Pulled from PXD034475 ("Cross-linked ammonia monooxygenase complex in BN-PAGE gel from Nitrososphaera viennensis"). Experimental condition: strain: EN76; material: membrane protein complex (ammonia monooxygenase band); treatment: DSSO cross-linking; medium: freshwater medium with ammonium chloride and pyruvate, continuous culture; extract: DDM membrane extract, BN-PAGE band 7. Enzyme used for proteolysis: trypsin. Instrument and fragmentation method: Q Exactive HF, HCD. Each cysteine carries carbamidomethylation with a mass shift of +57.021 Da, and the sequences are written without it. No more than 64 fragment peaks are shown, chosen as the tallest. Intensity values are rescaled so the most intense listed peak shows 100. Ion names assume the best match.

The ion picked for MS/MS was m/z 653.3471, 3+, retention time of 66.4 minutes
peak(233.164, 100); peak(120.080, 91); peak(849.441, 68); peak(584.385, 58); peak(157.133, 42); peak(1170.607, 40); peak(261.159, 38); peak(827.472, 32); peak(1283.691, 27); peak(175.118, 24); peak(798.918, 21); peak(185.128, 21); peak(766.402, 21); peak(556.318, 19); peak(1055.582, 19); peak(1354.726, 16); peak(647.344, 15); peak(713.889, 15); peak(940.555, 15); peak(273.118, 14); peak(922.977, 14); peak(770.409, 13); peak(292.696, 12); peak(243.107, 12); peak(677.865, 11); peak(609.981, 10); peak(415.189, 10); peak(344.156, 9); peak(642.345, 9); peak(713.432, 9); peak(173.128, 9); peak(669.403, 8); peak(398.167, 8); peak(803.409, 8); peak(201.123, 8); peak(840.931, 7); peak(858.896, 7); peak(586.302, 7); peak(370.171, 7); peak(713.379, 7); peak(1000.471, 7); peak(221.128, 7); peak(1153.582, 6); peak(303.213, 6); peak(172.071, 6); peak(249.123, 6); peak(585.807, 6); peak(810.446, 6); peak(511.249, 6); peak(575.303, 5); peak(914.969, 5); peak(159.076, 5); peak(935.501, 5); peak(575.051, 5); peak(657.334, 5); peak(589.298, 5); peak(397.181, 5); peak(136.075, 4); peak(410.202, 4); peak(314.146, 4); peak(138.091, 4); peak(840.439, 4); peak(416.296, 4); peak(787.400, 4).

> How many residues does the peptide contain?
A total of 18 residues.

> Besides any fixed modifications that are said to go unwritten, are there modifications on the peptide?
Negative.

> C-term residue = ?
Arginine (R).

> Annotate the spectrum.
y1 +R 175.12, y2 +K 303.21, y3 +L 416.30, y5 +PA 584.39, y5++ 292.70, y6 +E 713.43, y7 +N 827.47, y8 +L 940.56, y9 +D 1055.58, y10 +D 1170.61, y10++ 585.81, y11 +L 1283.69, y11++ 642.35, y12 +A 1354.73, y12++ 677.87, y13++ +A 713.38, y14++ +N 770.41, y15++ +G 798.92, y16++ +T 849.44, y17++ +F 922.98, b2 +LF 261.16, y7-NH3 810.45, y10-NH3 1153.58, y16-H2O++ 840.44, y16-NH3++ 840.93, b6-H2O 586.30, b7-H2O 657.33, b10-H2O 1000.47, a2 233.16, precursor-H2O+++ 647.34, internal-AL-CO 157.13, internal-TG 159.08, internal-GN 172.07, internal-AL 185.13, internal-FT-CO 221.13, internal-GNA 243.11, internal-FT 249.12, internal-TGN 273.12, internal-GNAA 314.15, internal-TGNA 344.16, imm(F) 120.08

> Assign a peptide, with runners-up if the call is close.
1. LFTGNAALDDLNEPALKR - 99%

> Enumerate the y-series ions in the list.
y1, y2, y3, y5, y6, y7, y8, y9, y10, y11, y12, y13, y14, y15, y16 and y17.

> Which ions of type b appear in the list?
b2.